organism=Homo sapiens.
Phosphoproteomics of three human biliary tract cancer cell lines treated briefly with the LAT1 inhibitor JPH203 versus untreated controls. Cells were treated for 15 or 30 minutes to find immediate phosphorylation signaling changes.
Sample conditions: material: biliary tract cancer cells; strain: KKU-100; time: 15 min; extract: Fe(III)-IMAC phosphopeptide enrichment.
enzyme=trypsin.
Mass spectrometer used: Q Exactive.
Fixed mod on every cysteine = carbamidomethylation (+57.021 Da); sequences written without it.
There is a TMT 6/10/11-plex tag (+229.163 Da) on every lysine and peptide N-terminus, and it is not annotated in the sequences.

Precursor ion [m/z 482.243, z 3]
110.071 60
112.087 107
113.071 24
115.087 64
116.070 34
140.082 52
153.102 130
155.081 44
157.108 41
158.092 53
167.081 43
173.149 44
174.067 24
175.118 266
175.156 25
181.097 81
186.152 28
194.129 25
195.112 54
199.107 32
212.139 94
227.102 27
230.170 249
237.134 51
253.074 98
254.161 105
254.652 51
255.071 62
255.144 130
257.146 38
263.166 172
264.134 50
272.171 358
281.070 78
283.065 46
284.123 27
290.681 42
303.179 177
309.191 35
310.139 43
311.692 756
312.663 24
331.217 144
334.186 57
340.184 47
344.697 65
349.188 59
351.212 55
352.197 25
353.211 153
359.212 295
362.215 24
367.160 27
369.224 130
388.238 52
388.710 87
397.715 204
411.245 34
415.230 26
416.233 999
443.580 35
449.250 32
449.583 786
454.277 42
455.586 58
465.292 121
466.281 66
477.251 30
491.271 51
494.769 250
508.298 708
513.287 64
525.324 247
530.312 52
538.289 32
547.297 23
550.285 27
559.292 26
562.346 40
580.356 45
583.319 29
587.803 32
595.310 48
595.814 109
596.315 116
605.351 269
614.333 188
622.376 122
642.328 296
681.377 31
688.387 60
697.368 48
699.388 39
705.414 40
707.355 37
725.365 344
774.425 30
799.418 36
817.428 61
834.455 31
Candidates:
* EGPET(+79.97)PPRPR 99%
PTMs: phosphorylation on T5; Matched intensity: 70%; Source protein: GAS2-like protein 1 (GAS2L1, Q99501); Taxon: Homo sapiens; Measured neutral mass: 1443.707 Da; Residues whose order the peaks leave open: P7-R8
Peak labels:
- 112.087: imm(R-NH3)
- 155.081: internal-GP
- 157.108: y1-H2O
- 158.092: y1-NH3
- 175.118: y1
- 195.112: internal-PP
- 199.107: internal-PE-CO
- 227.102: internal-PE
- 230.170: intact tag
- 254.161: y2-H2O
- 254.652: y4-NH3++
- 255.144: y2-NH3
- 263.166: y4++
- 272.171: y2
- 284.123: internal-GPE
- 303.179: y5-NH3++
- 311.692: y5++
- 331.217: a1
- 351.212: internal-PPR
- 353.211: y6-H3PO4++
- 359.212: b1
- 388.238: a2
- 411.245: y3-NH3
- 416.233: b2
- 449.583: prec-H3PO4+++
- 494.769: y9-H3PO4++
- 508.298: y4-NH3
- 513.287: b3
- 525.324: y4
- 538.289: b8-H3PO4++
- 605.351: y5-NH3
- 614.333: a4
- 622.376: y5
- 642.328: b4
- 705.414: y6-H3PO4
- 725.365: b5-H3PO4
- 834.455: y7-H3PO4